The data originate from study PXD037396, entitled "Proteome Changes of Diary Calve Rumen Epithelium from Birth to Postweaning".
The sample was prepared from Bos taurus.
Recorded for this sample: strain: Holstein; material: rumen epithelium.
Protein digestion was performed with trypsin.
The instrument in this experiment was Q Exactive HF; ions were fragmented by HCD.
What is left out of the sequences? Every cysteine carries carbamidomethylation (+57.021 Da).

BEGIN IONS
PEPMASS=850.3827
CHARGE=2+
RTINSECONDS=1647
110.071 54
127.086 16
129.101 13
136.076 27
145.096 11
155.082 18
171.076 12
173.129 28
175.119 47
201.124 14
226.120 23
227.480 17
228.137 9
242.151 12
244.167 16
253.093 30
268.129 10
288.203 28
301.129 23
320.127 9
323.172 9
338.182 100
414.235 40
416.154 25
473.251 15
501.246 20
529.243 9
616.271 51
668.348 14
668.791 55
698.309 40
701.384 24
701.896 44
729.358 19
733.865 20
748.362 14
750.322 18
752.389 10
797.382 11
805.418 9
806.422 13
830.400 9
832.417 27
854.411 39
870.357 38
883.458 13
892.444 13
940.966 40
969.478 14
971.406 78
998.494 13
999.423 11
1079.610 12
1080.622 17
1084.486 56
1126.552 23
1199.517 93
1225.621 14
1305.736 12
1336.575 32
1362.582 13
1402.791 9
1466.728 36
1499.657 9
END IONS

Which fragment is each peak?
{"y1 +R": 175.119, "y2 +Y": 338.182, "y6": 698.309, "y8 +GD": 870.357, "y9 +T": 971.406, "y10 +I": 1084.486, "y11 +D": 1199.517, "y12 +H": 1336.575, "y12^2": 668.791, "y13^2 +Y": 750.322, "b2 +SL": 201.124, "b4 +YH": 501.246, "b5 +D": 616.271, "b6 +I": 729.358, "b7 +T": 830.400, "b13": 1362.582, "a2": 173.129, "a4": 473.251, "int. HD": 253.093, "int. YH": 301.129, "int. YHD": 416.154, "int. LYHD": 529.243, "Imm-H": 110.071, "Imm-Y": 136.076}

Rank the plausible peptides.
SLYHDITGDTSGDYR [0.99]

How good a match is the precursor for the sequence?
The calculated m/z equals 850.3815; accordingly, the error equals +1.4 ppm.

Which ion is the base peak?
The annotation at m/z 338.182 is y2, which stands for the last 2 residues (YR), charge 1+.

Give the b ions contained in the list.
b2, b4, b5, b6, b7 and b13.

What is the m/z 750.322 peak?
That's y13^2 at m/z 750.322, in other words the last 13 residues (YHDITGDTSGDYR), charge 2+.